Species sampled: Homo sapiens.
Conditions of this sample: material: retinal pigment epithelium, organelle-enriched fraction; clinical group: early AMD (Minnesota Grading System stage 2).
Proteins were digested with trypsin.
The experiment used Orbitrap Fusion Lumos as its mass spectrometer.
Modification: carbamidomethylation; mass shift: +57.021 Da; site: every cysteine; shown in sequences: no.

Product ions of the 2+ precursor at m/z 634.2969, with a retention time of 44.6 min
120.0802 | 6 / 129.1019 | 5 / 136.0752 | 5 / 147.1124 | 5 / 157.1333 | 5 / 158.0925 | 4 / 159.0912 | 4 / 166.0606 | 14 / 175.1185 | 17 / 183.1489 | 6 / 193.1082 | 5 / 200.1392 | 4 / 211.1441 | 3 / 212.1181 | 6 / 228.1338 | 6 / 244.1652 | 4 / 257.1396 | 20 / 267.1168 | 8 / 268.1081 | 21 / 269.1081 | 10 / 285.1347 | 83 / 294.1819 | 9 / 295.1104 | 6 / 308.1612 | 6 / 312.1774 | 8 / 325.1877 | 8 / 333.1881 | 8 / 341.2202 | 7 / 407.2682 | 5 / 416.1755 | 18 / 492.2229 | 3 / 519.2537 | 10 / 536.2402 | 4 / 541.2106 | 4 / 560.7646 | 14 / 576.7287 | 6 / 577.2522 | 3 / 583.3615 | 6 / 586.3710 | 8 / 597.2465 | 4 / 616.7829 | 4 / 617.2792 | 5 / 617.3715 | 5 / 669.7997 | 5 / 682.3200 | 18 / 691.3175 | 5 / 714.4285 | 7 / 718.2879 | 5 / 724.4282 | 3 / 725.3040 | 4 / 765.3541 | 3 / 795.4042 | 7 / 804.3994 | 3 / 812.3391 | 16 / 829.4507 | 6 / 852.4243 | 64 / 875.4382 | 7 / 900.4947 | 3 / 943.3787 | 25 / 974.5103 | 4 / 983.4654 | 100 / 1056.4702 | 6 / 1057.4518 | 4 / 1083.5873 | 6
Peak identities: 175.1185 -> y(1) +R | 333.1881 -> y(3) +TG | 519.2537 -> y(5) +GE | 682.3200 -> y(6) +Y | 795.4042 -> y(7) +L | 852.4243 -> y(8) +G | 983.4654 -> y(9) +M | 560.7646 -> y(10)++ +H | 285.1347 -> b(2) +FH | 416.1755 -> b(3) +M | 158.0925 -> y(1)-NH3 | 257.1396 -> a(2) | 269.1081 -> int(HM) | 120.0802 -> F immonium | 136.0752 -> Y immonium
Hits:
1. FHMGLYGETGR (prob. 99%)
Bonds covered: 8 of 10
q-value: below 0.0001
Protein's organism: Homo sapiens
Stretches of unproven order: G7-E8, T9-G10